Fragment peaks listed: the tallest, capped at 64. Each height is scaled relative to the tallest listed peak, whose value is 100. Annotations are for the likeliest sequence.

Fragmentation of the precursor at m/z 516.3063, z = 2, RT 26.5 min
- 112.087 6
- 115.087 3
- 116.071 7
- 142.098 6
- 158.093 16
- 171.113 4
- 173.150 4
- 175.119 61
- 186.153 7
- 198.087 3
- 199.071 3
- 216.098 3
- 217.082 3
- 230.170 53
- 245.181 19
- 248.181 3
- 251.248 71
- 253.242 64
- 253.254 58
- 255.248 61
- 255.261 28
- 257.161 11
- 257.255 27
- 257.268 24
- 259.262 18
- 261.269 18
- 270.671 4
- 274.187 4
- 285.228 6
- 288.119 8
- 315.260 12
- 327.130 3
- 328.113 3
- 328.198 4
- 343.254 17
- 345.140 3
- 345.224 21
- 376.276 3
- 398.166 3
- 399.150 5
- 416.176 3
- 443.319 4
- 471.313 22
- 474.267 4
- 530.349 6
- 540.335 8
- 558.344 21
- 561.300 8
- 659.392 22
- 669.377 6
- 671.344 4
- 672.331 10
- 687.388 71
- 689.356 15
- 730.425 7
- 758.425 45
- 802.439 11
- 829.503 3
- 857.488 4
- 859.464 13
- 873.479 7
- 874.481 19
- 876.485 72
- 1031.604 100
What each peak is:
mz,ion
175.119,y1
274.187,y2
345.224,y3
474.267,y4
561.300,y5
689.356,y6
343.254,b1
471.313,b2
558.344,b3
687.388,b4
758.425,b5
857.488,b6
158.093,y1-17
257.161,y2-17
328.198,y3-17
671.344,y6-18
672.331,y6-17
540.335,b3-18
669.377,b4-18
315.260,a1
443.319,a2
530.349,a3
659.392,a4
730.425,a5
829.503,a6
1031.604,prec
288.119,int. SEA
327.130,int. QSE-18
345.140,int. QSE
416.176,int. QSEA
112.087,immonium R-17
230.170,cleaved tag
Best candidate: (tmt)-LQSEAVR [secure]
Modified residues: a TMT 6/10/11-plex tag on the N-terminus; Molecular formula: C41[13C]4H79N12[15N]O14; Backbone bonds with an ion: 6 of 6; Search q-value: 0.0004; Neutral mass: 1030.598 Da; Residues the ladder does not order: none

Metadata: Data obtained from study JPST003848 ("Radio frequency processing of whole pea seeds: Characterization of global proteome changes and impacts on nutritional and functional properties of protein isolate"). Sample species: Lathyrus oleraceus subsp. oleraceus. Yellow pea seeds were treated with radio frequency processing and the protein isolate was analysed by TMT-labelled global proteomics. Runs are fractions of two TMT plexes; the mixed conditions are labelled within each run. The sample: material: seed protein isolate. Enzyme: trypsin. MS used: Q Exactive.